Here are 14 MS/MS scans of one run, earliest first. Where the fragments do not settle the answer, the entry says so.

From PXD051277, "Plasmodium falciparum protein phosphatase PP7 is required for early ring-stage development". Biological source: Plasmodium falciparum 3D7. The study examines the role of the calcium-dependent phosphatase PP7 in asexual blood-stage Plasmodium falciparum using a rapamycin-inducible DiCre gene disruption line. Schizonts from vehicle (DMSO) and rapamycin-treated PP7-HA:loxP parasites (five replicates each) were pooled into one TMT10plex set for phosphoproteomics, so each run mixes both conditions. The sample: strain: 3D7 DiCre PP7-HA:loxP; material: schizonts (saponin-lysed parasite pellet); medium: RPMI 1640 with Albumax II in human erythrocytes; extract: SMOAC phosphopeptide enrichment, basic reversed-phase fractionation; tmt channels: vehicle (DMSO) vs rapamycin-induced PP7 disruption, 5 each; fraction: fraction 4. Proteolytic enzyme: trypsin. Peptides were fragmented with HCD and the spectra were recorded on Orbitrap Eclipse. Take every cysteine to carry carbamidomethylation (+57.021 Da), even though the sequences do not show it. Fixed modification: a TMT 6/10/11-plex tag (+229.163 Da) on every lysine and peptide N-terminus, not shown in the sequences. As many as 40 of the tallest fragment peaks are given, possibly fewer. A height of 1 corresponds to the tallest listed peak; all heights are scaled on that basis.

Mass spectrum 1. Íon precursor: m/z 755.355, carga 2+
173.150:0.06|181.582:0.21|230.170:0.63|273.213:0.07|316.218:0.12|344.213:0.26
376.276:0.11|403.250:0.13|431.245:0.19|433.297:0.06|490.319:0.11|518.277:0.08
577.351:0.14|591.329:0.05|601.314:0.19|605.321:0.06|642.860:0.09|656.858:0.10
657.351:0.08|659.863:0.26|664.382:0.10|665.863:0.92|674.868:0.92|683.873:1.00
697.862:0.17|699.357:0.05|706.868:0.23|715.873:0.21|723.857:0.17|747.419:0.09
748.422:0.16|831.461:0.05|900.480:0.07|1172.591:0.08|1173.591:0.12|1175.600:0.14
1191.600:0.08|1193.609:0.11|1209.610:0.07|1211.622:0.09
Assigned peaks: 376.276 (y1 +K), 433.297 (y2 +G), 490.319 (y3 +G), 577.351 (y4 +S), 664.382 (y5 +S), 344.213 (b1 +N), 431.245 (b2 +S), 518.277 (b3 +S), 747.419 (y6-CH4SO), 601.314 (b4-H3PO4), 316.218 (a1), 403.250 (a2), 230.170 (intact tag)
Candidate sequences:
#1 NSST[Phospho]M[Oxidation]SSGGK, 0.90
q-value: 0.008
Taxon: Plasmodium falciparum

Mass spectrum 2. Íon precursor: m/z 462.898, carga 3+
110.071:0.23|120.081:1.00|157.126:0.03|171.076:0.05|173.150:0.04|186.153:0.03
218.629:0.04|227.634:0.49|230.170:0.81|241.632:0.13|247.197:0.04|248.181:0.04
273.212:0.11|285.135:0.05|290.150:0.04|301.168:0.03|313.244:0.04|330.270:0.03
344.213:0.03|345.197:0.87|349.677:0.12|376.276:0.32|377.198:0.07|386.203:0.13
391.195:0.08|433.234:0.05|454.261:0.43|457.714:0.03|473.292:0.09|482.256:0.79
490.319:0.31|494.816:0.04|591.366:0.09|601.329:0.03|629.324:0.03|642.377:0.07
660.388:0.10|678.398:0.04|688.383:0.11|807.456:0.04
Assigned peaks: 376.276 (y1 +K), 490.319 (y2 +N), 591.366 (y3 +T), 345.197 (b1 +D), 482.256 (b2 +H), 241.632 (b2++), 629.324 (b3 +F), 473.292 (y2-NH3), 660.388 (y4-H3PO4), 807.456 (y5-H3PO4), 349.677 (b4-H3PO4++), 454.261 (a2), 601.329 (a3), 285.135 (int(HF)), 110.071 (imm H), 120.081 (imm F), 230.170 (intact tag)
Candidate sequences:
#1 DHFS[Phospho]TNK, 0.99
Taxon: Plasmodium falciparum

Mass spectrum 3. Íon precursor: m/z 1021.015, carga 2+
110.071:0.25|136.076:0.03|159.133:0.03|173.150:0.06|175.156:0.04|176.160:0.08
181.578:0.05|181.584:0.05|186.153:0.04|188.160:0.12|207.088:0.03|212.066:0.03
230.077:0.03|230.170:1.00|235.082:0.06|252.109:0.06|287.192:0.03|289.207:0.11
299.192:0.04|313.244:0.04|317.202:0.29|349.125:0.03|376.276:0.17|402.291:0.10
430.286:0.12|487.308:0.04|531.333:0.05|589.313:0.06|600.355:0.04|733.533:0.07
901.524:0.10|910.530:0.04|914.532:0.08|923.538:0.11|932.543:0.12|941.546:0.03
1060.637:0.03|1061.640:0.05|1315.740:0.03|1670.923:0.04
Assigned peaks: 376.276 (y1 +K), 733.533 (y2 +K), 317.202 (b1 +S), 430.286 (b2 +I), 531.333 (b3 +T), 1060.637 (y5-H3PO4), 600.355 (b4-H3PO4), 289.207 (a1), 402.291 (a2), 230.170 (intact tag)
Candidate sequences:
#1 SITS[Phospho]ANS[Phospho]EEKK, 0.98
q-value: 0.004
Taxon: Plasmodium falciparum

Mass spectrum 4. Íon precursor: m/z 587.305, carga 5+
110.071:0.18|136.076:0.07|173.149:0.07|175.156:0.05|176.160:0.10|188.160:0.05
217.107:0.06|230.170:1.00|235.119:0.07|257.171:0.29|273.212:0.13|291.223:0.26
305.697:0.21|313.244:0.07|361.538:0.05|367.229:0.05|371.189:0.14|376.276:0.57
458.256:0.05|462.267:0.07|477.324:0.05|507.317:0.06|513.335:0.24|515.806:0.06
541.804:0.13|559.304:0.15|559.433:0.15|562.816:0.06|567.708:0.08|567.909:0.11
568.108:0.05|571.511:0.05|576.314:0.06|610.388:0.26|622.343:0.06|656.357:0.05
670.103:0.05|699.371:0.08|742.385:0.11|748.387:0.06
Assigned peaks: 376.276 (y1 +K), 513.335 (y2 +H), 257.171 (y2++), 610.388 (y3 +P), 305.697 (y3++), 367.229 (b1 +H), 541.804 (b5++), 361.538 (b5+++), 576.314 (b6-H3PO4++), 748.387 (b9-H3PO4++), 567.708 (prec-H3PO4^5), 235.119 (int(PH)), 110.071 (imm H), 230.170 (intact tag), 567.909 (prec-H3PO4^5 13C), 568.108 (prec-H3PO4^5 13C2)
Candidate sequences:
#1 HNKEDS[Phospho]TENKNEEPHK, 0.80
#2 HNKEDST[Phospho]ENKNEEPHK, 0.05
Localization is not certain.
Taxon: Plasmodium falciparum

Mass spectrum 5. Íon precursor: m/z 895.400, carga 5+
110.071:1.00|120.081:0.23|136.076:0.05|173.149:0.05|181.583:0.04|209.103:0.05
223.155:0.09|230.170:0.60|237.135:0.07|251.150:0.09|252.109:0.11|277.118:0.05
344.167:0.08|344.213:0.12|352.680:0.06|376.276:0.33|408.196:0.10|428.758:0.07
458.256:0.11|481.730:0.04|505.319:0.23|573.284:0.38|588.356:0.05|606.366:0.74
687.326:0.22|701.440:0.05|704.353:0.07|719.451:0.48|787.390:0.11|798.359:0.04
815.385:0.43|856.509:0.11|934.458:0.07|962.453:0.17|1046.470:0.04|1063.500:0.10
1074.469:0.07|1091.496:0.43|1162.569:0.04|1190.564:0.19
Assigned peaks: 376.276 (y1 +K), 505.319 (y2 +E), 606.366 (y3 +T), 719.451 (y4 +L), 856.509 (y5 +H), 428.758 (y5++), 344.213 (b1 +N), 458.256 (b2 +N), 573.284 (b3 +D), 687.326 (b4 +N), 815.385 (b5 +Q), 962.453 (b6 +F), 1091.496 (b7 +E), 1190.564 (b8 +V), 588.356 (y3-H2O), 701.440 (y4-H2O), 798.359 (b5-NH3), 1074.469 (b7-NH3), 787.390 (a5), 934.458 (a6), 1063.500 (a7), 1162.569 (a8), 209.103 (int(AH)), 223.155 (int(HL-CO)), 237.135 (int(VH)), 251.150 (int(HL)), 252.109 (int(HN)), 277.118 (int(FE)), 110.071 (imm H), 120.081 (imm F), 136.076 (imm Y), 230.170 (intact tag)
Candidate sequences:
#1 NNDNQFEVHNNDNDDDKNQYEEDS[Phospho]NAHLTEK, 0.70
#2 NNDNQFEVHNNDNDDDKNQY[Phospho]EEDSNAHLTEK, 0.20
Localization is not certain.
Taxon: Plasmodium falciparum

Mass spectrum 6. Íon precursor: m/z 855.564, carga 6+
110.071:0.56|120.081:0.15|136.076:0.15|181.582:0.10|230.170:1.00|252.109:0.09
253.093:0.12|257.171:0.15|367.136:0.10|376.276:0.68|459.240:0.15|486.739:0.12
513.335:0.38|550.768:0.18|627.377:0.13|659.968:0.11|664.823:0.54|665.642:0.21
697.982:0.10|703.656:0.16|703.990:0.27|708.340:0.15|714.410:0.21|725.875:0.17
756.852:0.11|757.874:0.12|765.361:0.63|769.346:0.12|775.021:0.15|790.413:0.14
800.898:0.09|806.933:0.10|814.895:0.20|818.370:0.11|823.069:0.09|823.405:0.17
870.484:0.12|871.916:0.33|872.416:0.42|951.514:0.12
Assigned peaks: 376.276 (y1 +K), 513.335 (y2 +H), 257.171 (y2++), 627.377 (y3 +N), 714.410 (y4 +S), 459.240 (b2 +ND), 486.739 (b6++), 550.768 (b7++ +Q), 664.823 (b9++ +LD), 708.340 (b10++ +S), 765.361 (b11++ +N), 814.895 (b12++ +V), 871.916 (b13++ +N), 665.642 (b15+++ +HD), 703.656 (b16+++ +N), 775.021 (b18+++ +VD), 951.514 (y12-H3PO4++), 756.852 (b11-NH3++), 252.109 (int(NH)), 253.093 (int(HD)), 367.136 (int(NHD)), 110.071 (imm H), 120.081 (imm F), 136.076 (imm Y), 230.170 (intact tag), 703.990 (b16+++ 13C), 872.416 (b13++ 13C)
Candidate sequences:
#1 NDRNNEQLDSNVNHDNVDENNTNSFYNKIS[Phospho]NEQSNHK, 0.45
#2 NDRNNEQLDSNVNHDNVDENNTNS[Phospho]FYNKISNEQSNHK, 0.15
#3 NDRNNEQLDSNVNHDNVDENNTNSFY[Phospho]NKISNEQSNHK, 0.15
#4 NDRNNEQLDSNVNHDNVDENNT[Phospho]NSFYNKISNEQSNHK, 0.10
#5 something unlisted, 0.15
Localization is not certain.
Taxon: Plasmodium falciparum

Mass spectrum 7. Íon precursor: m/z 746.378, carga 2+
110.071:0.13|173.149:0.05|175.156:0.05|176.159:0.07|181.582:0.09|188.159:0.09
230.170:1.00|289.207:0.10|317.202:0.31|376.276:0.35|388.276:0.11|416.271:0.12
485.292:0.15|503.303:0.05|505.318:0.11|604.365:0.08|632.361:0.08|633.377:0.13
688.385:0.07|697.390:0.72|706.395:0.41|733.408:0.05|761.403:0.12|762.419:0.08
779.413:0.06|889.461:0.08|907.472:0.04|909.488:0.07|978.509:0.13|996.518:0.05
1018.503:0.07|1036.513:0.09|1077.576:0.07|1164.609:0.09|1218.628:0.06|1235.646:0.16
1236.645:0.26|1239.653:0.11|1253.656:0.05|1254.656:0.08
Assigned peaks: 376.276 (y1 +K), 505.318 (y2 +E), 633.377 (y3 +Q), 762.419 (y4 +E), 909.488 (y5 +F), 317.202 (b1 +S), 416.271 (b2 +V), 978.509 (y6-H3PO4), 1077.576 (y7-H3PO4), 485.292 (b3-H3PO4), 632.361 (b4-H3PO4), 761.403 (b5-H3PO4), 889.461 (b6-H3PO4), 1018.503 (b7-H3PO4), 289.207 (a1), 388.276 (a2), 697.390 (prec-H3PO4++), 230.170 (intact tag)
Candidate sequences:
#1 SVS[Phospho]FEQEK, 0.99
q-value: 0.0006
Taxon: Plasmodium falciparum

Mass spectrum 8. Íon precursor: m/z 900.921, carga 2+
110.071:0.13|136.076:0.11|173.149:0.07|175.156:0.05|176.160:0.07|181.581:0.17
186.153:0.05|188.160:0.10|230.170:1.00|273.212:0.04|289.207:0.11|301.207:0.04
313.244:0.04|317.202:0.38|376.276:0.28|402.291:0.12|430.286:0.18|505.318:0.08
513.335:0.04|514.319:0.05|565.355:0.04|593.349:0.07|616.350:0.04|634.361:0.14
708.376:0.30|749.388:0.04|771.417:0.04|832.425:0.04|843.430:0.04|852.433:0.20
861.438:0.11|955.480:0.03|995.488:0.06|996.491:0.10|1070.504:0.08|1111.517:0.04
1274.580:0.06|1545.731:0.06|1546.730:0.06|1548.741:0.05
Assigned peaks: 376.276 (y1 +K), 505.318 (y2 +E), 634.361 (y3 +E), 749.388 (y4 +D), 317.202 (b1 +S), 430.286 (b2 +I), 593.349 (b3 +Y), 708.376 (b4 +D), 616.350 (y3-H2O), 832.425 (y5-H3PO4), 995.488 (y6-H3PO4), 289.207 (a1), 402.291 (a2), 565.355 (a3), 136.076 (imm Y), 230.170 (intact tag)
Candidate sequences:
#1 SIYDYT[Phospho]DEEK, 0.98
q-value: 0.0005
Taxon: Plasmodium falciparum

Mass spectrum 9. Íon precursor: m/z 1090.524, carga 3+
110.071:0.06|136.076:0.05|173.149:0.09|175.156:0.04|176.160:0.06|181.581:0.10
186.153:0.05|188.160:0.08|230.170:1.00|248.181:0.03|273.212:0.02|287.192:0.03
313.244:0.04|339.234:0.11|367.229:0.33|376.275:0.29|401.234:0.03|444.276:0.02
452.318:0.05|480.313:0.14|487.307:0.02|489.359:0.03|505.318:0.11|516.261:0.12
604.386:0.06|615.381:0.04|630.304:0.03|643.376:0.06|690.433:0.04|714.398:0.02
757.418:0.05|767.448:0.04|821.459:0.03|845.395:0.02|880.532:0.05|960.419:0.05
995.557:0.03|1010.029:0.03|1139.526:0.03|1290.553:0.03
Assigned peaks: 376.275 (y1 +K), 489.359 (y2 +L), 690.433 (y4 +SN), 287.192 (b1 +G), 401.234 (b2 +N), 516.261 (b3 +D), 630.304 (b4 +N), 845.395 (b6 +TN), 960.419 (b7 +D), 230.170 (intact tag)
Candidate sequences:
#1 GNDNTNDT[Phospho]NNLSSAKTS[Phospho]NISNLK, 0.10
#2 GNDNTNDTNNLSS[Phospho]AKTS[Phospho]NISNLK, 0.10
#3 GNDNTNDTNNLS[Phospho]SAKTS[Phospho]NISNLK, 0.10
#4 GNDNTNDTNNLSSAKT[Phospho]S[Phospho]NISNLK, 0.10
#5 something unlisted, 0.60
Localization is not certain.

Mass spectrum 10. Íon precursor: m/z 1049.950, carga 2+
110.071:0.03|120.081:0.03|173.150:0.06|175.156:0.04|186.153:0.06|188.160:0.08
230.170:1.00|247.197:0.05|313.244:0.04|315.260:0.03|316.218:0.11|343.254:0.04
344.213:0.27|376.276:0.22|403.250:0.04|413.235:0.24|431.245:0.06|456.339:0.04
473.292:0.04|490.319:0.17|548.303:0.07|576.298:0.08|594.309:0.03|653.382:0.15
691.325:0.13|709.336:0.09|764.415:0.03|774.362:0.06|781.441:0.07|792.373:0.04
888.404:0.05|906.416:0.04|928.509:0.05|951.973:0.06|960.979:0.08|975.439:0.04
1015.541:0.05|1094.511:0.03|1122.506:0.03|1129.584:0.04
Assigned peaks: 376.276 (y1 +K), 490.319 (y2 +N), 653.382 (y3 +Y), 781.441 (y4 +Q), 928.509 (y5 +F), 344.213 (b1 +N), 431.245 (b2 +S), 594.309 (b3 +Y), 709.336 (b4 +D), 473.292 (y2-NH3), 764.415 (y4-NH3), 413.235 (b2-H2O), 576.298 (b3-H2O), 691.325 (b4-H2O), 792.373 (b5-H3PO4), 906.416 (b6-H3PO4), 316.218 (a1), 403.250 (a2), 120.081 (imm F), 230.170 (intact tag)
Candidate sequences:
#1 NSYDT[Phospho]NS[Phospho]FQYNK, 0.95
Taxon: Plasmodium falciparum

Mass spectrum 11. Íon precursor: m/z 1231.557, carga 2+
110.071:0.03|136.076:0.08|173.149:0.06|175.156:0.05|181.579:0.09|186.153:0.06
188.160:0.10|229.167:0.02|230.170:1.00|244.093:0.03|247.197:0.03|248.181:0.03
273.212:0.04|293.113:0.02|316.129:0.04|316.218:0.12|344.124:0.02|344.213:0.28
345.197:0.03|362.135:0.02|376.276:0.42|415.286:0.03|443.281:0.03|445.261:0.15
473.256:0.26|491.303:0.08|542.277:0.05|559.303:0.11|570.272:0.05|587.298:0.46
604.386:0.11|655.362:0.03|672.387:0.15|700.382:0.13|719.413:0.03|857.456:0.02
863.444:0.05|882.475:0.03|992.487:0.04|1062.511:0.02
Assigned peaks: 376.276 (y1 +K), 491.303 (y2 +D), 604.386 (y3 +I), 719.413 (y4 +D), 882.475 (y5 +Y), 344.213 (b1 +N), 473.256 (b2 +E), 587.298 (b3 +N), 700.382 (b4 +I), 863.444 (b5 +Y), 992.487 (b6 +E), 570.272 (b3-NH3), 316.218 (a1), 445.261 (a2), 559.303 (a3), 672.387 (a4), 244.093 (int(EN)), 293.113 (int(YE)), 136.076 (imm Y), 230.170 (intact tag)
Candidate sequences:
#1 NENIYESY[Phospho]EEYDIDK, 0.70
#2 NENIYES[Phospho]YEEYDIDK, 0.30
Localization is not certain.
Taxon: Plasmodium falciparum

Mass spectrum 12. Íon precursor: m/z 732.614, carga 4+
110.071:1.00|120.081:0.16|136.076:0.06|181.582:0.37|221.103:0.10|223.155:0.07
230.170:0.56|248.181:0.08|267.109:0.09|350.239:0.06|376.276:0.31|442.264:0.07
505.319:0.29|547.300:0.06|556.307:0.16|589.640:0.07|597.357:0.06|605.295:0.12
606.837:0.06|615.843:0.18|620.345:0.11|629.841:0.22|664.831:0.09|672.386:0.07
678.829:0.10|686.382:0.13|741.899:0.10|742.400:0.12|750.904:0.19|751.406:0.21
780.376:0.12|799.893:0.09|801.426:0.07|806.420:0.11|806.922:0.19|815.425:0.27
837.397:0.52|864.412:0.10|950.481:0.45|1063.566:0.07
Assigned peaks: 376.276 (y1 +K), 505.319 (y2 +E), 620.345 (y3 +D), 780.376 (y4 +C), 837.397 (y5 +G), 950.481 (y6 +I), 1063.566 (y7 +I), 605.295 (b8++), 678.829 (b9++ +F), 799.893 (b11++ +IE), 864.412 (b12++ +E), 597.357 (b3-NH3), 442.264 (b6-H3PO4++), 556.307 (b8-H3PO4++), 629.841 (b9-H3PO4++), 686.382 (b10-H3PO4++), 750.904 (b11-H3PO4++), 815.425 (b12-H3PO4++), 267.109 (int(EH)), 110.071 (imm H), 120.081 (imm F), 230.170 (intact tag), 751.406 (b11-H3PO4++ 13C)
Candidate sequences:
#1 DRLISS[Phospho]NNFIEEHIIGCDEK, 0.50
#2 DRLIS[Phospho]SNNFIEEHIIGCDEK, 0.50
Localization is not certain.
Taxon: Plasmodium falciparum

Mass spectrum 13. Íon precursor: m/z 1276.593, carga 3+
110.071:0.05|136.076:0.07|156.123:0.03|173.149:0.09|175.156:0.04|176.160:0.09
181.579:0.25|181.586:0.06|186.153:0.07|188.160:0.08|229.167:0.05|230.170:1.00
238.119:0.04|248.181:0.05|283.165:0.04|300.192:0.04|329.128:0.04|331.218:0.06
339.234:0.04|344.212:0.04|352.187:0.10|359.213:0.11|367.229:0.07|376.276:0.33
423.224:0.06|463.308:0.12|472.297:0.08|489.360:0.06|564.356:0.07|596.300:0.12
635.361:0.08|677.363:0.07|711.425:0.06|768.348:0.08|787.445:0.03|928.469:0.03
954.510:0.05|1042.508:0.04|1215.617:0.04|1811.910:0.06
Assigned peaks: 376.276 (y1 +K), 463.308 (y2 +S), 564.356 (y3 +T), 711.425 (y4 +F), 954.510 (y6 +NE), 367.229 (b1 +H), 596.300 (b3 +ND), 768.348 (b5 +GD), 677.363 (b8++ +KID), 339.234 (a1), 110.071 (imm H), 230.170 (intact tag)
Candidate sequences:
#1 HNDGDKIDEQM[Oxidation]S[Phospho]DINS[Phospho]VDLINEFTSK, 0.90
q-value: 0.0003
Taxon: Plasmodium falciparum

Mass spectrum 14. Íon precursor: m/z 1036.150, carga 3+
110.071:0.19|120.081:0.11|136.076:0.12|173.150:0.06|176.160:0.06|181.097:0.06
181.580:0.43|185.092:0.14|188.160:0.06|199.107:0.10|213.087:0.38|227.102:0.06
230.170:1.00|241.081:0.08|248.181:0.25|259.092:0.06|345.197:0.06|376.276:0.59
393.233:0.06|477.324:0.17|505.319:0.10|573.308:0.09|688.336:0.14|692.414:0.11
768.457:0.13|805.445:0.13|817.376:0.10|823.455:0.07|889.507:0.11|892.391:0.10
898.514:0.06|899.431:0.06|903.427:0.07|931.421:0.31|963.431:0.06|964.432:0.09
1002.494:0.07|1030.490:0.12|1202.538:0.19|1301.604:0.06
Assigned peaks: 376.276 (y1 +K), 477.324 (y2 +T), 692.414 (y4 +SQ), 823.455 (y5 +M), 345.197 (b1 +D), 573.308 (b3 +LD), 688.336 (b4 +D), 817.376 (b5 +E), 931.421 (b6 +N), 1030.490 (b7 +V), 1202.538 (b9 +GD), 1301.604 (b10 +V), 805.445 (y5-H2O), 903.427 (a6), 1002.494 (a7), 230.170 (intact tag)
Candidate sequences:
#1 DLDDENVGDVS[Phospho]MDDVELIMSQTK, 0.60
#2 DLDDENVGDVSMDDVELIMS[Phospho]QTK, 0.40
Localization is not certain.
Taxon: Plasmodium falciparum